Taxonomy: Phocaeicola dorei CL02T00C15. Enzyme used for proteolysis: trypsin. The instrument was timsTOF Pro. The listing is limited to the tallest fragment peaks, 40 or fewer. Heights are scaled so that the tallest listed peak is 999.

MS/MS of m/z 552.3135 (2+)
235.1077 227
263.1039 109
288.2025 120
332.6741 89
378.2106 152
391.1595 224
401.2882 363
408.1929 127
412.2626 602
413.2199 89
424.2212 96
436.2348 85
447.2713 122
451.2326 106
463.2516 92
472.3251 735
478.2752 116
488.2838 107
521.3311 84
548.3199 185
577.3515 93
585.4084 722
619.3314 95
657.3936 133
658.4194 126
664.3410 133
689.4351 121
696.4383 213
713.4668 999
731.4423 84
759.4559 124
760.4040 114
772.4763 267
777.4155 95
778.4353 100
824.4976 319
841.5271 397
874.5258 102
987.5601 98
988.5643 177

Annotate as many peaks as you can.
288.2025 is y2+; 401.2882 is y3+; 472.3251 is y4+; 585.4084 is y5+; 713.4668 is y6+; 841.5271 is y7+; 263.1039 is b2+; 391.1595 is b3+; 696.4383 is y6-NH3+; 824.4976 is y7-NH3+; 235.1077 is a2+

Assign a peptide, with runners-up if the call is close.
#1 DFQQLAIIR, 0.99